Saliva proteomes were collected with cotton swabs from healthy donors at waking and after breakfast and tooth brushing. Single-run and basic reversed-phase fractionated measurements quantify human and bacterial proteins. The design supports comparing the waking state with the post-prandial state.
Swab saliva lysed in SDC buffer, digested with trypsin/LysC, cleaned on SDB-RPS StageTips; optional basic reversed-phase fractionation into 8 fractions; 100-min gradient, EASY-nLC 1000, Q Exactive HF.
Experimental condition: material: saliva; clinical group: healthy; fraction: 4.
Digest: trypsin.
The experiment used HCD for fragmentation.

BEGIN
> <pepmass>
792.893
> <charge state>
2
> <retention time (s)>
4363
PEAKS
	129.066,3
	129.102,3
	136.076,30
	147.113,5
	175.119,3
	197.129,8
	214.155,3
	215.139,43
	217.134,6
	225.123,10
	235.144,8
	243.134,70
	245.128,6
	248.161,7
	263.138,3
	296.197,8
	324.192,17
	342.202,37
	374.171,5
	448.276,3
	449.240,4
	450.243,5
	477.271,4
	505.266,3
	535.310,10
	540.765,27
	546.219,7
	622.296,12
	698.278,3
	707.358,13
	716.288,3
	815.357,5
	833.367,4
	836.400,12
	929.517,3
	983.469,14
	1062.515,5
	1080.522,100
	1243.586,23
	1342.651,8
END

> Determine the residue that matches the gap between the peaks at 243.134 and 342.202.
Difference 99.068, in line with valine (V) (residue mass 99.068).

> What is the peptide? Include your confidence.
- EIVYPFQ(deam)GDSTVTK - 99%

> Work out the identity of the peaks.
y1 147.113, y2 248.161, y4 448.276, y5 535.310, y7 707.358, y8 836.400, y9 983.469, y10 1080.522, y10²⁺ 540.765, y11 1243.586, y11²⁺ 622.296, y12 1342.651, b2 243.134, b3 342.202, b4 505.266, y1-H2O 129.102, y10-H2O 1062.515, b2-H2O 225.123, b3-H2O 324.192, a2 215.139, a4 477.271, internal PF-CO 217.134, internal VY-CO 235.144, internal PF 245.128, internal VY 263.138, internal PFQ(deam) 374.171, internal PFQ(deam)GD 546.219, imm. Y 136.076

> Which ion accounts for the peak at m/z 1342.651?
Assignment for m/z 1342.651: y12, i.e. the last 12 residues (VYPFQGDSTVTK), charge 1+.